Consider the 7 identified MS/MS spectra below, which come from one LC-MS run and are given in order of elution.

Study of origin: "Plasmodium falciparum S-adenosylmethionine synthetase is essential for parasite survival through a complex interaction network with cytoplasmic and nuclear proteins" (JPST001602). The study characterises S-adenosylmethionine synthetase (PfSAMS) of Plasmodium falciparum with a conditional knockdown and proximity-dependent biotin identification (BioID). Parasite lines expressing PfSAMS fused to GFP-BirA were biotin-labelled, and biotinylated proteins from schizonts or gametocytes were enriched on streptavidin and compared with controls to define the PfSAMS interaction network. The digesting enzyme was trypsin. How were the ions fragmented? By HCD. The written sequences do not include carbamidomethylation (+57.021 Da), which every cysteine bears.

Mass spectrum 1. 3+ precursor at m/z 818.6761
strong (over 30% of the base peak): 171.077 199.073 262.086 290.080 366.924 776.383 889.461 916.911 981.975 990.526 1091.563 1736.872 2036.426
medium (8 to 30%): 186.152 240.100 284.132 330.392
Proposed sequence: CEEDAQQEDEETTIEEENKK - 0.90
Fragment ions:
| m/z | ion |
|---|---|
| 776.38 | y6+ |
| 262.09 | a2+ |
| 290.08 | b2+ |
| 990.53 | y8+ |
| 916.91 | y15-NH3++ |
| 1091.56 | y9+ |
| 889.46 | y7+ |

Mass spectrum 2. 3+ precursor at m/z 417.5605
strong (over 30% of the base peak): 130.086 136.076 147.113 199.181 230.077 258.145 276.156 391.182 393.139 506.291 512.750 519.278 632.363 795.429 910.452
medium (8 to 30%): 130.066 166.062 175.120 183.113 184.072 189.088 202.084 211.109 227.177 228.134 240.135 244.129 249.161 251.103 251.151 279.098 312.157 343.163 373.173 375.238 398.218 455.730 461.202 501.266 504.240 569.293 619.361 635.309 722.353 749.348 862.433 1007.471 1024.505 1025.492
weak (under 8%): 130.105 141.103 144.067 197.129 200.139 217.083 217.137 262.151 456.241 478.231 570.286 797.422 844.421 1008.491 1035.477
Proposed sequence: LLNDYIKDEK - 0.99
Fragment ions:
| m/z | ion |
|---|---|
| 199.18 | a2+ |
| 258.15 | y2-H2O+ |
| 276.16 | y2+ |
| 136.08 | immonium Y |
| 147.11 | y1+ |
| 795.43 | y6+ |
| 632.36 | y5+ |
| 910.45 | y7+ |
| 519.28 | y4+ |
| 512.75 | y8++ |
| 391.18 | y3+ |
| 230.08 | internal ND |
| 393.14 | internal NDY |
| 130.09 | y1-NH3+ |
| 569.29 | y9++ |
| 1024.51 | y8+ |
| 343.16 | internal LND |
| 227.18 | b2+ |
| 398.22 | y6++ |
| 228.13 | internal LN |
| 501.27 | y4-H2O+ |
| 455.73 | y7++ |
| 373.17 | y3-H2O+ |
| 202.08 | internal ND-CO |
| 244.13 | internal KD |
| 251.10 | internal DY-CO |
| 130.07 | y2-NH3++ |
| 504.24 | y8-NH3++ |
| 279.10 | internal DY |
| 1007.47 | y8-NH3+ |
| 456.24 | b4+ |
| 200.14 | internal LN-CO |

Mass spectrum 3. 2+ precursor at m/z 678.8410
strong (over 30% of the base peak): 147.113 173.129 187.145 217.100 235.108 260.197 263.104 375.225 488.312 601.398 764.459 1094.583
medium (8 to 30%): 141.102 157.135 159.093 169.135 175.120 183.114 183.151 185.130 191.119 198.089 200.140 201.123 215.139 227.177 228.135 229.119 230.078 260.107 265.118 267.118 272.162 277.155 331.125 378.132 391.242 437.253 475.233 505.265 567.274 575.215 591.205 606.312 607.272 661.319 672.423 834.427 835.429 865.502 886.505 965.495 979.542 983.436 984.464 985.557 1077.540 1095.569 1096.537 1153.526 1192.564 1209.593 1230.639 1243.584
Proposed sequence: FDDNTYIIDIK - 0.99
Fragment ions:
| m/z | ion |
|---|---|
| 147.11 | y1+ |
| 260.20 | y2+ |
| 235.11 | a2+ |
| 263.10 | b2+ |
| 375.23 | y3+ |
| 764.46 | y6+ |
| 488.31 | y4+ |
| 601.40 | y5+ |
| 1094.58 | y9+ |
| 378.13 | b3+ |
| 1209.59 | y10+ |
| 201.12 | internal ID-CO |
| 865.50 | y7+ |
| 277.16 | internal YI |
| 229.12 | internal ID |
| 979.54 | y8+ |
| 1192.56 | b10-H2O+ |
| 331.13 | internal DNT |
| 265.12 | internal TY |
| 1077.54 | y9-NH3+ |
| 505.27 | internal YIID |
| 227.18 | internal II |
| 230.08 | internal DN |
| 575.22 | b5-H2O+ |

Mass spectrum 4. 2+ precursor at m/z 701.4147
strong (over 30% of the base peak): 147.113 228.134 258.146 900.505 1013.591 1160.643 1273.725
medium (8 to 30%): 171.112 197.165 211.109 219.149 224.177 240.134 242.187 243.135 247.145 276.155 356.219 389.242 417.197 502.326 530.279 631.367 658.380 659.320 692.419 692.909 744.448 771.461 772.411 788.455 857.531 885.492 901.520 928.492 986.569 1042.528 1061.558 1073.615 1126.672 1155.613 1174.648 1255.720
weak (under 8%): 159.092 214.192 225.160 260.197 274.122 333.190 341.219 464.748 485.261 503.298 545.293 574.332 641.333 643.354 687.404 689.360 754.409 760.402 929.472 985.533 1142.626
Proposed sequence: KLSSELIELLEK - 0.99
Fragment ions:
| m/z | ion |
|---|---|
| 1160.64 | y10+ |
| 147.11 | y1+ |
| 1273.73 | y11+ |
| 900.51 | b8+ |
| 1013.59 | b9+ |
| 258.15 | y2-H2O+ |
| 276.16 | y2+ |
| 502.33 | y4+ |
| 1073.62 | y9+ |
| 744.45 | y6+ |
| 631.37 | y5+ |
| 242.19 | b2+ |
| 692.91 | p-NH3++ |
| 857.53 | y7+ |
| 771.46 | b7+ |
| 1126.67 | b10+ |
| 389.24 | y3+ |
| 986.57 | y8+ |
| 658.38 | b6+ |
| 417.20 | internal LSSE |
| 1255.72 | b11+ |
| 224.18 | b2-H2O+ |
| 243.14 | internal EL |
| 356.22 | internal ELI |
| 225.16 | b2-NH3+ |
| 1142.63 | y10-H2O+ |
| 545.29 | b5+ |
| 214.19 | a2+ |
| 485.26 | internal ELIE |
Probably co-isolated: FVLGGPAADAGLTGR (2+, m/z 701.38): b2+ 247.15, y3+ 333.19, y5+ 503.30, y6+ 574.33, y7+ 689.36, y10+ 928.49, y12+ 1042.53, y13+ 1155.61

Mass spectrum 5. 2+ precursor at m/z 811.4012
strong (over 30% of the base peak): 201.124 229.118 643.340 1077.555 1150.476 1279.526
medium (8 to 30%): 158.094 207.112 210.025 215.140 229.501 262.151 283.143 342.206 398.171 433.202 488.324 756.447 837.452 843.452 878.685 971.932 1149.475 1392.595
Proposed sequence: FSYFSFSIPIGNDK - 0.90
Fragment ions:
| m/z | ion |
|---|---|
| 643.34 | y6+ |
| 1077.56 | y10+ |
| 433.20 | y4+ |
| 207.11 | a2+ |
| 398.17 | b3+ |
| 843.45 | y8+ |

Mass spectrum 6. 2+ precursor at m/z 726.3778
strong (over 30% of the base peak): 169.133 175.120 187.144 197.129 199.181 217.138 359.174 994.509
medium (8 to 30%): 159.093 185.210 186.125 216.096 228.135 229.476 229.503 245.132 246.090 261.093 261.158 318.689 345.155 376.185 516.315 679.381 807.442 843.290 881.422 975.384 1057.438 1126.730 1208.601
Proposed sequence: LMNVLNFMIDNK - 0.99
Fragment ions:
| m/z | ion |
|---|---|
| 217.14 | a2+ |
| 994.51 | y8+ |
| 359.17 | b3+ |
| 881.42 | y7+ |
| 376.19 | y3+ |
| 261.16 | y2+ |
| 245.13 | b2+ |

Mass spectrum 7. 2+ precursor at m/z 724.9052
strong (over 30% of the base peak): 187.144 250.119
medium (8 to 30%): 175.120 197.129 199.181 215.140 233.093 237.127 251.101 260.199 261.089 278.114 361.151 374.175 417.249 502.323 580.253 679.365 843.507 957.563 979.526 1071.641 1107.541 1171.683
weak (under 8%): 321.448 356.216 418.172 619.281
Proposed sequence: NYTLNDLIELIK - 0.90
Fragment ions:
| m/z | ion |
|---|---|
| 187.14 | internal TL-CO |
| 250.12 | a2+ |
| 215.14 | internal TL |
| 278.11 | b2+ |
| 1171.68 | y10+ |
| 261.09 | b2-NH3+ |
| 957.56 | y8+ |
| 197.13 | internal TL-H2O |
| 361.15 | b3-H2O+ |
| 502.32 | y4+ |
| 843.51 | y7+ |
| 260.20 | y2+ |
| 356.22 | internal LIE |